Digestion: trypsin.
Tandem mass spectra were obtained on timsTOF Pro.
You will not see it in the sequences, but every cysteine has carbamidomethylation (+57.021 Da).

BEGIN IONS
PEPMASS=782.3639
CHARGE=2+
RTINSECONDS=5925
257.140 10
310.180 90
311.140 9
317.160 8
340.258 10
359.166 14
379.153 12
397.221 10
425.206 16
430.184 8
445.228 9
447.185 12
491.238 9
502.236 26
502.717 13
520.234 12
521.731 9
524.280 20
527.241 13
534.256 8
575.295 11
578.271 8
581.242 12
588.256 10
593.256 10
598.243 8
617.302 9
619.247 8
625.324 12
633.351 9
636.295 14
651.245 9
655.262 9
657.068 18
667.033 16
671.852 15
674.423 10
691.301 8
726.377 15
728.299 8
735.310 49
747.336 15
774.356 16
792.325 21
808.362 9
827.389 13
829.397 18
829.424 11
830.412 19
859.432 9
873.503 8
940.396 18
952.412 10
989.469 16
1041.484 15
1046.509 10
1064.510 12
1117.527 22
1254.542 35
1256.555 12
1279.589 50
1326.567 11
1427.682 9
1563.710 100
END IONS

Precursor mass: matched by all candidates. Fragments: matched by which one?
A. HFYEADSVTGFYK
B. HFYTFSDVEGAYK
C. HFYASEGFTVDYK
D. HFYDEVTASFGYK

The answer is C, HFYASEGFTVDYK. Matching b and y ions: 3 for A, 3 for B, 9 for C and 3 for D.

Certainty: 99%
Annotated peaks: 257.140 a2; 310.180 y2; 425.206 y3; 430.184 b3-H2O; 524.280 y4; 588.256 b5-H2O; 625.324 y5; 735.310 b6; 792.325 b7; 829.397 y7; 1254.542 b11; 1279.589 y11; 1563.710 parent